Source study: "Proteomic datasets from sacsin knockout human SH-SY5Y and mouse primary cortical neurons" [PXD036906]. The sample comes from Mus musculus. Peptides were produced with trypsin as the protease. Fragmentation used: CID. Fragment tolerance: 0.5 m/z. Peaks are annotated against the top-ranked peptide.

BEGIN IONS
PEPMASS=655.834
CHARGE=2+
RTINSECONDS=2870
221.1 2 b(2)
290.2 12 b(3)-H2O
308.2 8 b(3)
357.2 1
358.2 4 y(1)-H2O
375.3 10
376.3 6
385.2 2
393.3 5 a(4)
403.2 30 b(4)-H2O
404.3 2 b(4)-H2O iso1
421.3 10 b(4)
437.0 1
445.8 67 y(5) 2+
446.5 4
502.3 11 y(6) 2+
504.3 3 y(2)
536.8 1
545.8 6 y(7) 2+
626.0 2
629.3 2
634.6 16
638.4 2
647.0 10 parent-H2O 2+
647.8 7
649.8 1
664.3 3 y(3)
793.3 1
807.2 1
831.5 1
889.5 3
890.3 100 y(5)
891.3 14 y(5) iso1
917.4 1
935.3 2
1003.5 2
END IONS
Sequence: GYSIPEC(+57.02)QK(+229.16)
Match confidence: near certain, 99%
PTMs: carbamidomethylation on C7 and a TMT 6/10/11-plex tag on K9; Formula: C54[13C]4H92N13[15N]O18S; Theoretical neutral mass: 1309.6539 Da; Share of listed intensity explained: 82%; Bond coverage: 5 of 8; Observed mass: 1309.653 Da